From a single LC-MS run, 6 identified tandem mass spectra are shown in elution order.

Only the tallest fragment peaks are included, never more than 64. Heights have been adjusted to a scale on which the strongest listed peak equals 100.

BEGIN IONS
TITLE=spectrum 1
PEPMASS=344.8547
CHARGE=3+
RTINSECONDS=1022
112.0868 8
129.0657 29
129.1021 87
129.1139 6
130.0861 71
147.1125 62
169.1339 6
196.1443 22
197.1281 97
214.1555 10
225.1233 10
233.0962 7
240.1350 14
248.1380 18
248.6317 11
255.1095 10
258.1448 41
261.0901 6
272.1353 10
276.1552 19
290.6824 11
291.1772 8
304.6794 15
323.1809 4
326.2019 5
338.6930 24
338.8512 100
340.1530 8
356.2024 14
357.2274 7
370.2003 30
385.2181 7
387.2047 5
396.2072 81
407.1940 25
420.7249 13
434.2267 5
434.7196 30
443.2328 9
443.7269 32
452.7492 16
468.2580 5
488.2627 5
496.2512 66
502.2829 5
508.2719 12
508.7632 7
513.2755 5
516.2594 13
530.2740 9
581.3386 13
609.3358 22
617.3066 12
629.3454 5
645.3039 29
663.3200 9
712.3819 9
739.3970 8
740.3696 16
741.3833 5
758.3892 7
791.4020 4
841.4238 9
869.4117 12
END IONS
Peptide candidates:
1. QIDRIMEK	99%
Fragment ions: 338.8512 (parent-H2O+++) | 129.1021 (y1-H2O) | 396.2072 (y6++) | 130.0861 (y1-NH3) | 496.2512 (b4-NH3) | 147.1125 (y1) | 258.1448 (y2-H2O) | 443.7269 (b7++) | 370.2003 (b6-H2O++) | 434.7196 (b7-H2O++) | 407.1940 (y3) | 338.6930 (y5++) | 609.3358 (b5-NH3) | 276.1552 (y2) | 248.1380 (b4-H2O++) | 452.7492 (y7++) | 740.3696 (b6-NH3) | 304.6794 (b5-H2O++) | 516.2594 (int. DRIM) | 869.4117 (b7-NH3) | 248.6317 (b4-NH3++) | 272.1353 (int. DR) | 225.1233 (b2-NH3) | 214.1555 (a2) | 530.2740 (int. RIME) | 340.1530 (b3-NH3) | 112.0868 (Imm-R-NH3) | 739.3970 (b6-H2O) | 385.2181 (int. IDR) | 233.0962 (int. ME-CO) | 129.1139 (Imm-R) | 261.0901 (int. ME) | 513.2755 (b4) | 387.2047 (y6-H2O++) | 791.4020 (y6)

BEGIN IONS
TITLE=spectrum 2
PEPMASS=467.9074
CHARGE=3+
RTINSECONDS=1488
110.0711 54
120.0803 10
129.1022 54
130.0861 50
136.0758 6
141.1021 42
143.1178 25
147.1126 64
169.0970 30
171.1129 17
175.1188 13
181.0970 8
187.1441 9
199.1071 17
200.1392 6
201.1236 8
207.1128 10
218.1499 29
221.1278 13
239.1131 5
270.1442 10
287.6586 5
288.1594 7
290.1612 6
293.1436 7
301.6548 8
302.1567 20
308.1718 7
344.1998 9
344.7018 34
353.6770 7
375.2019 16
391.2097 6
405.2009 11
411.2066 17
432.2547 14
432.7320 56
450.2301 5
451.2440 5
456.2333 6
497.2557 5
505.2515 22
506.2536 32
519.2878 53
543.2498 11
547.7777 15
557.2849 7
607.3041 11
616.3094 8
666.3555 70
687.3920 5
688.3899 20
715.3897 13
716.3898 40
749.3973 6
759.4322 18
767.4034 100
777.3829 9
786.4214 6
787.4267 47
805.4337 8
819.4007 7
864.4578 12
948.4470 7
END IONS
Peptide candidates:
1. GLHTFERDLGEK	85%
Fragment ions: 147.1126 (y1) | 129.1022 (y1-H2O) | 110.0711 (Imm-H) | 130.0861 (y1-NH3) | 143.1178 (a2) | 171.1129 (b2) | 411.2066 (y10+++) | 547.7777 (y9++) | 607.3041 (y10-H2O++) | 120.0803 (Imm-F) | 616.3094 (y10++) | 308.1718 (b3) | 290.1612 (b3-H2O) | 391.2097 (b4-H2O) | 497.2557 (y8++)

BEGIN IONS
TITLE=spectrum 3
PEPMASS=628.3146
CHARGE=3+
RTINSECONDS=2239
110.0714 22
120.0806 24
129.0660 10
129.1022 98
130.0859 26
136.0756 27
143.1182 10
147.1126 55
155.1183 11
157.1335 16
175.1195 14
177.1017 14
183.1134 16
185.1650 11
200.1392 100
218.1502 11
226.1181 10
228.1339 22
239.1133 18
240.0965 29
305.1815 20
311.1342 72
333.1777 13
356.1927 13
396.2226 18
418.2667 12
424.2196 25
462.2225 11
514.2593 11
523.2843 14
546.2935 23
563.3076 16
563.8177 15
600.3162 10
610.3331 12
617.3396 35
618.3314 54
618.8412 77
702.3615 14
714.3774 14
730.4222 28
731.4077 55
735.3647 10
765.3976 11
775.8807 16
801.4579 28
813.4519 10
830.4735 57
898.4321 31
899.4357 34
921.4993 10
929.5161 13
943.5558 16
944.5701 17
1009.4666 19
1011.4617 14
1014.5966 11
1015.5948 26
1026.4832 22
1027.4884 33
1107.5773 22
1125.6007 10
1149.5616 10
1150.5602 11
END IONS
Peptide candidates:
1. GFKFDETEQALANERK	90%
Fragment ions: 129.1022 (y1-H2O) | 147.1126 (y1) | 617.3396 (y5) | 801.4579 (y7) | 730.4222 (y6) | 130.0859 (y1-NH3) | 120.0806 (Imm-F) | 546.2935 (y4) | 775.8807 (y13++) | 177.1017 (a2) | 929.5161 (y8) | 600.3162 (y5-NH3)

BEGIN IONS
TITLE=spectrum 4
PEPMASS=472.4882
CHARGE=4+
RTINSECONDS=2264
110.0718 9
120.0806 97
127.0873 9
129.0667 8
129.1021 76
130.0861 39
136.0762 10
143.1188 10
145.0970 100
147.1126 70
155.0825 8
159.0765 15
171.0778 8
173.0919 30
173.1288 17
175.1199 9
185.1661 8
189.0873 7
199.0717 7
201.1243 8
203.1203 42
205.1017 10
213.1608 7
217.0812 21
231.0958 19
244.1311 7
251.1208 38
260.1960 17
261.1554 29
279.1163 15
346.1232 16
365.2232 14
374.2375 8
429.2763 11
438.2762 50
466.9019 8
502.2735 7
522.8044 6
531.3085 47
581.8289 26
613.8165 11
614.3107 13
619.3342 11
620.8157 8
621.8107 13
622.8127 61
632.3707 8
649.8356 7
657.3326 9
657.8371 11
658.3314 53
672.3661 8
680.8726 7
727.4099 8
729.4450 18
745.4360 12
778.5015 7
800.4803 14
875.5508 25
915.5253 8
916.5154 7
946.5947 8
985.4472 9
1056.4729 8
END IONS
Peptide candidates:
1. FMTEDTTDAPFRLSKK	90%
Fragment ions: 120.0806 (Imm-F) | 129.1021 (y1-H2O) | 147.1126 (y1) | 438.2762 (y7++) | 531.3085 (y9++) | 130.0861 (y1-NH3) | 251.1208 (a2) | 581.8289 (y10++) | 875.5508 (y7) | 729.4450 (int. PFRLSK) | 346.1232 (int. TED) | 279.1163 (b2) | 429.2763 (y7-H2O++) | 946.5947 (y8) | 778.5015 (y6) | 680.8726 (y12-H2O++) | 522.8044 (y9-NH3++)

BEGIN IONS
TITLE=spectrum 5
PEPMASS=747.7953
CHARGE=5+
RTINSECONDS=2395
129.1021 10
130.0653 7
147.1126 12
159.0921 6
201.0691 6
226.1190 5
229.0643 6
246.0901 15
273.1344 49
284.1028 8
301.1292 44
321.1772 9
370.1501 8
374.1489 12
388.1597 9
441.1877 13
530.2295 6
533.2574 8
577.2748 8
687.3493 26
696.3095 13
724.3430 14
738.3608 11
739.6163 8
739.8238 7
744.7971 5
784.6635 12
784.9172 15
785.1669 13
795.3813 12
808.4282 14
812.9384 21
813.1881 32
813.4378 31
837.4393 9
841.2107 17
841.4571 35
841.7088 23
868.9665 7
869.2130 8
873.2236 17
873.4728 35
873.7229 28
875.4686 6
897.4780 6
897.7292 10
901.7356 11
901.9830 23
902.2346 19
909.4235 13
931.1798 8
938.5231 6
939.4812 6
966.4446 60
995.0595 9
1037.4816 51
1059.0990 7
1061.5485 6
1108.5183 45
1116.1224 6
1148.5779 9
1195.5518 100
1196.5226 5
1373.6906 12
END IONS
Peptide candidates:
1. MNQLLSRTPALSPQRPLTTQQPQSGTLKEPDSSK	90%
Fragment ions: 687.3493 (b6) | 246.0901 (b2) | 808.4282 (y22+++) | 147.1126 (y1) | 374.1489 (b3) | 1373.6906 (y13) | 129.1021 (y1-H2O) | 1148.5779 (y11) | 837.4393 (y23+++) | 321.1772 (y3) | 533.2574 (y5) | 229.0643 (b2-NH3) | 1061.5485 (y10)
Likely also present: NWSAAGNAFC(+57.02)QAAK, charge 2, m/z 748.34; its peaks: 301.1292 (b2) | 388.1597 (b3) | 577.2748 (y5) | 724.3430 (y6) | 795.3813 (y7) | 909.4235 (y8) | 966.4446 (y9) | 1037.4816 (y10) | 1108.5183 (y11) | 1195.5518 (y12)

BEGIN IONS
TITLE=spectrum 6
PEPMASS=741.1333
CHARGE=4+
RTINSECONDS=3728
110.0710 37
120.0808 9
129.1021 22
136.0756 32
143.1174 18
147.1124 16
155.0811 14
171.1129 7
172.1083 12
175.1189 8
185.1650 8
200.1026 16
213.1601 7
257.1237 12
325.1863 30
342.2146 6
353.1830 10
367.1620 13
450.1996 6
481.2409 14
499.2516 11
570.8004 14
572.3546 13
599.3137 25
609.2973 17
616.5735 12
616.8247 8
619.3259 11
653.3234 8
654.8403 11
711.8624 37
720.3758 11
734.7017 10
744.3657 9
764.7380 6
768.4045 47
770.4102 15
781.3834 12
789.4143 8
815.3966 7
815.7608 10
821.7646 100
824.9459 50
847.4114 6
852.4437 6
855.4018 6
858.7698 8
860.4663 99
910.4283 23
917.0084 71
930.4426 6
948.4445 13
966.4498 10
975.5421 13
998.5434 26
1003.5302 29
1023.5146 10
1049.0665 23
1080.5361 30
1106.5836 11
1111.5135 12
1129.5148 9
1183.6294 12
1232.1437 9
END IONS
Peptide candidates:
1. QAGIEPGPDTYLALLNAHAERGDIGQVR	99%
Fragment ions: 821.7646 (y23+++) | 860.4663 (y16++) | 917.0084 (y17++) | 824.9459 (y15++) | 768.4045 (y14++) | 110.0710 (Imm-H) | 711.8624 (y13++) | 136.0756 (Imm-Y) | 998.5434 (y18++) | 1049.0665 (y19++) | 143.1174 (int. GI-CO) | 200.1026 (b2) | 770.4102 (y21+++) | 155.0811 (int. PG) | 481.2409 (b5-H2O) | 948.4445 (b10-H2O) | 367.1620 (int. PGPD) | 572.3546 (y5) | 1183.6294 (y22++) | 257.1237 (b3) | 1111.5135 (b11-H2O) | 172.1083 (a2) | 499.2516 (b5) | 654.8403 (y12++) | 619.3259 (y11++) | 1106.5836 (y20++) | 966.4498 (b10) | 353.1830 (b4-NH3) | 1129.5148 (b11) | 1232.1437 (y23++) | 175.1189 (y1) | 653.3234 (b7) | 789.4143 (y22+++) | 171.1129 (int. GI)

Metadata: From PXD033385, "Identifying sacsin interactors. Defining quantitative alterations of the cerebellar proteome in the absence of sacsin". Organisms in this study: Homo sapiens and Mus musculus. Mouse cerebellum lysed in 8 M urea, in-solution trypsin digestion, label-free nLC-ESI-MS/MS on Orbitrap Exploris 480; sacsin immunoprecipitation eluates from differentiated SH-SY5Y cells analysed on Q Exactive HF. Recorded for this sample: strain: C57BL/6; material: cerebellum; genotype: Sacs knockout; extract: whole tissue lysate (8 M urea); method: Orbitrap Exploris 480. The protease used was trypsin. Peptide fragmentation: HCD.